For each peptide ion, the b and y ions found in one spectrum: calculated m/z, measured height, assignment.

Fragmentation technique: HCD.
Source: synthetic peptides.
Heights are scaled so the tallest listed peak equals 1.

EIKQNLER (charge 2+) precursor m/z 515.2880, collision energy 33
{175.119, 0.256} (y(1));{243.134, 0.056} (b(2));{304.162, 0.103} (y(2));{394.225, 0.617} (y(6)++);{417.246, 0.122} (y(3));{450.767, 0.121} (y(7)++);{499.287, 0.022} (b(4));{531.289, 0.541} (y(4));
{613.330, 0.017} (b(5));{659.347, 1.000} (y(5));{787.442, 0.672} (y(6))

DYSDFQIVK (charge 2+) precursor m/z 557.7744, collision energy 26
{147.113, 0.113} (y(1));{246.181, 0.075} (y(2));{279.098, 0.276} (b(2));{359.265, 0.050} (y(3));{366.130, 0.043} (b(3));{418.729, 0.008} (y(7)++);{481.157, 0.016} (b(4));{487.324, 0.040} (y(4));
{500.261, 0.034} (y(8)++);{628.225, 0.011} (b(5));{634.392, 0.126} (y(5));{749.419, 0.179} (y(6));{756.284, 0.012} (b(6));{836.451, 1.000} (y(7));{869.368, 0.022} (b(7));{968.436, 0.007} (b(8))

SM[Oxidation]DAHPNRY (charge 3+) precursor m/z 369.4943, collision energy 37
{182.081, 0.023} (y(1));{235.075, 0.020} (b(2));{275.143, 0.116} (y(4)++);{338.182, 0.064} (y(2));{343.672, 0.057} (y(5)++);{350.102, 0.035} (b(3));{436.704, 0.018} (y(7)++);{452.225, 0.268} (y(3));
{463.201, 0.021} (b(8)++);{549.278, 1.000} (y(4));{686.337, 0.066} (y(5));{757.374, 0.026} (y(6))

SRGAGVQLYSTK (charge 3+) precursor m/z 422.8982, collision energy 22
{147.113, 0.052} (y(1));{215.114, 0.013} (b(5)++);{244.140, 0.013} (b(2));{248.160, 0.116} (y(2));{249.632, 0.096} (y(4)++);{264.648, 0.262} (b(6)++);{301.162, 0.005} (b(3));{306.174, 0.172} (y(5)++);
{328.677, 0.408} (b(7)++);{335.193, 0.364} (y(3));{370.203, 0.152} (y(6)++);{372.199, 0.068} (b(4));{385.219, 0.117} (b(8)++);{419.737, 0.012} (y(7)++);{429.220, 0.785} (b(5));{466.751, 0.010} (b(9)++);
{498.256, 0.878} (y(4));{528.289, 1.000} (b(6));{611.340, 0.981} (y(5));{656.347, 0.400} (b(7));{739.398, 0.296} (y(6));{769.432, 0.058} (b(8))

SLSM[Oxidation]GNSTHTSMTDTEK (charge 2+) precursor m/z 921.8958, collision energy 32
{147.113, 0.694} (y(1));{201.123, 0.608} (b(2));{276.155, 0.255} (y(2));{288.155, 0.447} (b(3));{377.203, 0.956} (y(3));{492.230, 0.303} (y(4));{593.278, 0.415} (y(5));{724.318, 0.289} (y(6));
{778.322, 0.297} (y(14)++);{811.350, 0.800} (y(7));{821.838, 0.929} (y(15)++);{912.398, 1.000} (y(8));{1049.457, 0.921} (y(9));{1150.505, 0.467} (y(10));{1237.536, 0.707} (y(11));{1408.601, 0.671} (y(13))

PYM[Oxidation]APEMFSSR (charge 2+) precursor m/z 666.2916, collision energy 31
{175.119, 0.038} (y(1));{261.123, 0.302} (b(2));{262.151, 0.008} (y(2));{349.183, 0.040} (y(3));{408.159, 0.379} (b(3));{427.197, 0.062} (y(7)++);{462.716, 0.006} (y(8)++);{479.196, 0.135} (b(4));
{496.251, 0.039} (y(4));{536.234, 0.007} (y(9)++);{576.249, 0.010} (b(5));{617.765, 0.046} (y(10)++);{627.292, 0.090} (y(5));{756.334, 0.050} (y(6));{853.387, 1.000} (y(7));{924.424, 0.590} (y(8));
{1071.460, 0.299} (y(9));{1234.523, 0.087} (y(10))

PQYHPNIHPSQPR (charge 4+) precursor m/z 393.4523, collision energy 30
{175.119, 0.404} (y(1));{226.119, 0.434} (b(2));{272.172, 0.222} (y(2));{292.661, 0.758} (y(5)++);{349.189, 0.265} (y(9)+++);{361.191, 0.158} (y(6)++);{369.172, 0.213} (b(6)++);{389.182, 0.211} (b(3));
{400.230, 0.241} (y(3));{474.754, 0.128} (y(8)++);{487.262, 0.826} (y(4));{494.243, 0.107} (b(8)++);{523.281, 0.408} (y(9)++);{526.241, 0.171} (b(4));{584.315, 1.000} (y(5));{673.342, 0.095} (y(11)++);
{737.337, 0.150} (b(6));{850.421, 0.151} (b(7))

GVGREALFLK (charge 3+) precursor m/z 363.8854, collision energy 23
{147.113, 0.045} (y(1));{157.097, 0.055} (b(2));{204.136, 0.004} (y(3)++);{260.197, 0.025} (y(2));{260.678, 0.004} (y(4)++);{285.653, 0.002} (b(6)++);{342.195, 0.001} (b(7)++);{370.220, 0.001} (b(4));
{407.265, 0.037} (y(3));{438.769, 0.004} (y(7)++);{467.279, 1.000} (y(8)++);{499.262, 0.002} (b(5));{516.814, 0.012} (y(9)++);{520.349, 0.017} (y(4));{570.299, 0.014} (b(6));{591.386, 0.005} (y(5));
{683.383, 0.005} (b(7));{720.429, 0.003} (y(6));{830.452, 0.003} (b(8))

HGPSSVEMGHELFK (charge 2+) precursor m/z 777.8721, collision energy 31
{147.113, 0.130} (y(1));{195.088, 0.684} (b(2));{294.181, 0.158} (y(2));{407.265, 0.142} (y(3));{510.222, 0.354} (b(10)++);{574.743, 1.000} (b(11)++);{631.285, 0.463} (b(12)++);{673.367, 0.048} (y(5));
{680.832, 0.091} (y(12)++);{694.315, 0.089} (b(7));{704.819, 0.151} (b(13)++);{709.343, 0.204} (y(13)++);{730.388, 0.129} (y(6));{825.356, 0.078} (b(8));{861.429, 0.129} (y(7));{882.377, 0.108} (b(9));
{990.471, 0.145} (y(8));{1089.540, 0.099} (y(9));{1148.479, 0.140} (b(11));{1176.572, 0.092} (y(10));{1261.563, 0.061} (b(12));{1263.604, 0.105} (y(11));{1360.657, 0.437} (y(12));{1417.678, 0.250} (y(13))

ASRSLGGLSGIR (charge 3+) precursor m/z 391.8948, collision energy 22
{158.092, 0.004} (b(3)++);{159.076, 0.008} (b(2));{175.119, 0.034} (y(1));{201.608, 0.001} (b(4)++);{216.632, 0.174} (y(4)++);{258.150, 0.018} (b(5)++);{273.174, 0.060} (y(5)++);{286.661, 0.010} (b(6)++);
{288.203, 0.049} (y(2));{315.172, 0.046} (b(7)++);{315.178, 0.046} (b(3));{330.195, 0.010} (y(7)++);{345.224, 0.296} (y(3));{371.714, 0.049} (b(8)++);{386.737, 0.001} (y(8)++);{402.210, 0.017} (b(4));
{415.230, 0.066} (b(9)++);{432.257, 1.000} (y(4));{443.741, 0.002} (b(10)++);{508.304, 0.033} (y(10)++);{515.294, 0.077} (b(5));{545.341, 0.043} (y(5));{551.820, 0.087} (y(11)++);{572.315, 0.086} (b(6));
{602.362, 0.043} (y(6));{629.337, 0.440} (b(7));{659.383, 0.062} (y(7));{742.421, 0.110} (b(8));{886.474, 0.002} (b(10))

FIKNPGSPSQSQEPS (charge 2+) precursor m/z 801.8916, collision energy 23
{106.050, 0.016} (y(1));{203.103, 1.000} (y(2));{261.160, 0.066} (b(2));{332.145, 0.074} (y(3));{389.255, 0.067} (b(3));{460.204, 0.020} (y(4));{503.298, 0.317} (b(4));{528.777, 0.003} (b(10)++);
{547.236, 0.040} (y(5));{572.293, 0.005} (b(11)++);{600.350, 0.015} (b(5));{636.323, 0.034} (b(12)++);{657.372, 0.061} (b(6));{671.815, 0.087} (y(13)++);{675.294, 0.019} (y(6));{700.844, 0.305} (b(13)++);
{728.357, 0.022} (y(14)++);{744.404, 0.311} (b(7));{749.370, 0.057} (b(14)++);{762.326, 0.011} (y(7));{841.457, 0.010} (b(8));{859.379, 0.389} (y(8));{928.489, 0.024} (b(9));{946.411, 0.062} (y(9));
{1003.433, 0.023} (y(10));{1056.547, 0.084} (b(10));{1100.485, 0.290} (y(11));{1143.579, 0.034} (b(11));{1214.528, 0.106} (y(12));{1271.638, 0.102} (b(12));{1342.623, 0.081} (y(13));{1400.680, 0.508} (b(13));
{1455.707, 0.002} (y(14))